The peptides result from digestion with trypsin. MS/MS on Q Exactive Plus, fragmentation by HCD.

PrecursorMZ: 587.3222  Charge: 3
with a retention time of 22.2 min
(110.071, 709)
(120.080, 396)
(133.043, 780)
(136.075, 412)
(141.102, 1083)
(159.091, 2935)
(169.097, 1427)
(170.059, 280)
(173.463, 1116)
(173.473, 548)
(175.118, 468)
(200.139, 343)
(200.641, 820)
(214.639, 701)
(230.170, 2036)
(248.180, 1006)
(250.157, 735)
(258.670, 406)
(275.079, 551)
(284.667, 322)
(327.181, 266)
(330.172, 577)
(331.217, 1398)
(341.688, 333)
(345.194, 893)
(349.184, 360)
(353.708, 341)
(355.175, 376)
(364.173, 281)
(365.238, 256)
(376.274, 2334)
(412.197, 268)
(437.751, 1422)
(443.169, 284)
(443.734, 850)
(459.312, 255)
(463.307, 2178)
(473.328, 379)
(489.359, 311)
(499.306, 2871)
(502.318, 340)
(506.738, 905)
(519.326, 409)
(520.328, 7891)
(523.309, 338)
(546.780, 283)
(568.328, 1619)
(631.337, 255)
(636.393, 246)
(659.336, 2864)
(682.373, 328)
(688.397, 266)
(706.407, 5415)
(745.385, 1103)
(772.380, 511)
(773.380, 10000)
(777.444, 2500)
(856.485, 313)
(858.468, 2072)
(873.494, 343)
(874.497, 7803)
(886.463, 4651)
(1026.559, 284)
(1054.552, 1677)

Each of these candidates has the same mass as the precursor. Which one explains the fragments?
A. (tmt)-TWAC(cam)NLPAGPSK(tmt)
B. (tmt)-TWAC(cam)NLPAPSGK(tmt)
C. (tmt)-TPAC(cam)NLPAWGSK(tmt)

The peptide is (tmt)-TPAC(cam)NLPAWGSK(tmt) (C). Looking at matched b and y ions, we get 3 for A, 3 for B and 14 for C.

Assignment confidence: 0.99
What each peak is: [(133.043, "C(cam) immonium"), (141.102, "int PA-CO"), (159.091, "W immonium"), (169.097, "int PA"), (230.170, "cleaved tag"), (275.079, "int C(cam)N"), (331.217, "b1"), (345.194, "y4-NH3++"), (353.708, "y4++"), (355.175, "int PAW"), (376.274, "y1"), (412.197, "int PAWG"), (437.751, "y6++"), (443.169, "int PAC(cam)N"), (463.307, "y2"), (499.306, "b3"), (502.318, "y3-H2O"), (520.328, "y3"), (659.336, "b4"), (688.397, "y4-H2O"), (706.407, "y4"), (745.385, "a5"), (773.380, "b5"), (777.444, "y5"), (856.485, "y6-H2O"), (858.468, "a6"), (874.497, "y6"), (886.463, "b6"), (1026.559, "a8"), (1054.552, "b8")]